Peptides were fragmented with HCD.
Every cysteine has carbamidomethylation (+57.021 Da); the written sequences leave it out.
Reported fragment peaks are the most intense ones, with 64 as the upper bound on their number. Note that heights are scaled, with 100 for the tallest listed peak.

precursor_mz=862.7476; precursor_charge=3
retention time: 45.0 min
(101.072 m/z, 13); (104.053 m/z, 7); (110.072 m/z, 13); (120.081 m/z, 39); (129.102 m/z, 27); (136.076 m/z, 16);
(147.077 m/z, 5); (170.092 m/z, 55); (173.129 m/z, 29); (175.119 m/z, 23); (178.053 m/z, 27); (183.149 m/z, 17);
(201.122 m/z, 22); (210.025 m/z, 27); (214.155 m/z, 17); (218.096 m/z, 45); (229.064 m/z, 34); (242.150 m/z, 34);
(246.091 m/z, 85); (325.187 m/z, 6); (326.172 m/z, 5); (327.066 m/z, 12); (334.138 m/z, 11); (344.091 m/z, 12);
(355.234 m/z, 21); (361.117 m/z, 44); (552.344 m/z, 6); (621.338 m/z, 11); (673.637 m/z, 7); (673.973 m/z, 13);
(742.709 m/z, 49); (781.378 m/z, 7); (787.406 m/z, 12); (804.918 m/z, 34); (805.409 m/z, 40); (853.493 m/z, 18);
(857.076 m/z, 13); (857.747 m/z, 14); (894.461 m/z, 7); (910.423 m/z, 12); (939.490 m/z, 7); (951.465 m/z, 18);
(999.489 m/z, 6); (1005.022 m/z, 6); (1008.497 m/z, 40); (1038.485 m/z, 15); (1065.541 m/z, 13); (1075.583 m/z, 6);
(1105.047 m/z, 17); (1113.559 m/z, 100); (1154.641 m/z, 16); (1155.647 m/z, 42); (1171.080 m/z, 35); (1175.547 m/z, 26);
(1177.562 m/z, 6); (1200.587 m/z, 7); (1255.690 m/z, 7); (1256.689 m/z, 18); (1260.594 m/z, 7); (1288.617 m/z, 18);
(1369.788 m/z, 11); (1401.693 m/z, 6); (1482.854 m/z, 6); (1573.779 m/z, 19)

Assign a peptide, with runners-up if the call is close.
1. NMDPLNDNVATLLHQSSDRFVAE: very strong

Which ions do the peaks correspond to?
[(101.072, "Q immonium"), (104.053, "M immonium"), (110.072, "H immonium"), (120.081, "F immonium"), (218.096, "a2"), (229.064, "b2-NH3"), (246.091, "b2"), (325.187, "internal PLN"), (326.172, "internal DPL"), (344.091, "b3-NH3"), (361.117, "b3"), (621.338, "y5"), (742.709, "y20³⁺"), (787.406, "y14²⁺"), (857.076, "precursor-NH3³⁺"), (910.423, "y8"), (951.465, "y17²⁺"), (999.489, "y18-H2O²⁺"), (1008.497, "y18²⁺"), (1038.485, "y9"), (1105.047, "y20-NH3²⁺"), (1113.559, "y20²⁺"), (1171.080, "y21²⁺"), (1175.547, "y10"), (1288.617, "y11"), (1401.693, "y12"), (1573.779, "y14")]